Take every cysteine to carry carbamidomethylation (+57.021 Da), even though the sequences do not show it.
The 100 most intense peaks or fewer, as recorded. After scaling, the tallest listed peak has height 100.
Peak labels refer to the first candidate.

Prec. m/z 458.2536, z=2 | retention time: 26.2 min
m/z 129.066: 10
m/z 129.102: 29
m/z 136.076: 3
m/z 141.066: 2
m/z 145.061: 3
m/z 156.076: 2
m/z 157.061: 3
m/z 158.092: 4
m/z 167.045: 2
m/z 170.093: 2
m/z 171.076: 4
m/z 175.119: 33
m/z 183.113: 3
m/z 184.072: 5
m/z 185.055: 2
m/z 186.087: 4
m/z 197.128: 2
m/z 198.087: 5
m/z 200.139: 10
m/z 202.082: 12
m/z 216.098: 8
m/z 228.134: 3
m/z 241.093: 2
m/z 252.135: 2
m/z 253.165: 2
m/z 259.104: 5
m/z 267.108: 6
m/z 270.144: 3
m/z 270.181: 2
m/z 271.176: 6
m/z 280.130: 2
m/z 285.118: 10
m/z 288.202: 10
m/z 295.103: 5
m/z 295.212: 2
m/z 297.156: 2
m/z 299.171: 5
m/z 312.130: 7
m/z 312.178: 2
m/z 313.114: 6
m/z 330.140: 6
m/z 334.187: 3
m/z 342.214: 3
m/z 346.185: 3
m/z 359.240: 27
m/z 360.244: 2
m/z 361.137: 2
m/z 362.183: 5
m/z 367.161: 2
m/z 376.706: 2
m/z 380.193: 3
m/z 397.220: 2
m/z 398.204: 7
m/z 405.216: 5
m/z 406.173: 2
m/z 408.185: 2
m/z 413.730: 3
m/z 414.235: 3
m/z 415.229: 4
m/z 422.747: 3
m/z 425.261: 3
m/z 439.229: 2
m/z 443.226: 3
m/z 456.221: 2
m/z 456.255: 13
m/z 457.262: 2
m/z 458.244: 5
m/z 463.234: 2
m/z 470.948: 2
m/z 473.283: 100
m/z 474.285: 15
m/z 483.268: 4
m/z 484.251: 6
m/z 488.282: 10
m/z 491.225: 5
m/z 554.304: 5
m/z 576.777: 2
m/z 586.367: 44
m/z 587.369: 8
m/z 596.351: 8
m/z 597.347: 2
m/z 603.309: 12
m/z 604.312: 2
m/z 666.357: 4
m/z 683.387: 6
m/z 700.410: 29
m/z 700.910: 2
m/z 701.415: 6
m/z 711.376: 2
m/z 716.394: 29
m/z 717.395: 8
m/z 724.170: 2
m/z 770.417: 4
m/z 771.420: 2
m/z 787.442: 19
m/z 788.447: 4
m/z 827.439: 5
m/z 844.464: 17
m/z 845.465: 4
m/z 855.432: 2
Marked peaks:
| m/z | ion |
|---|---|
| 175.119 | y1 +R |
| 288.202 | y2 +I |
| 359.240 | y3 +A |
| 473.283 | y4 +N |
| 586.367 | y5 +I |
| 700.410 | y6 +N |
| 787.442 | y7 +S |
| 844.464 | y8 +G |
| 129.066 | b2 +AG |
| 216.098 | b3 +S |
| 330.140 | b4 +N |
| 443.226 | b5 +I |
| 158.092 | y1-NH3 |
| 271.176 | y2-NH3 |
| 342.214 | y3-NH3 |
| 456.255 | y4-NH3 |
| 683.387 | y6-NH3 |
| 770.417 | y7-NH3 |
| 827.439 | y8-NH3 |
| 413.730 | y8-H2O(2+) |
| 198.087 | b3-H2O |
| 312.130 | b4-H2O |
| 313.114 | b4-NH3 |
| 415.229 | a5 |
| 145.061 | GS internal |
| 184.072 | SN-H2O internal |
| 186.087 | NA internal |
| 200.139 | NI-CO internal |
| 202.082 | SN internal |
| 228.134 | NI internal |
| 241.093 | GSN-H2O internal |
| 259.104 | GSN internal |
| 299.171 | INA internal |
| 360.244 | y3 iso1 |
| 414.235 | y8-H2O(2+) iso1 |
| 457.262 | y4-NH3 iso1 |
| 474.285 | y4 iso1 |
| 587.369 | y5 iso1 |
| 701.415 | y6 iso1 |
| 771.420 | y7-NH3 iso1 |
| 788.447 | y7 iso1 |
| 845.465 | y8 iso1 |
Rank 1: AGSNINAIR
Assignment confidence: confident
Chemical formula: C37H66N14O13
Precursor error: -0.8 ppm
Cleavages seen: 8 of 8
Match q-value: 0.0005

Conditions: The sample was digested using trypsin. MS instrument: Orbitrap Fusion.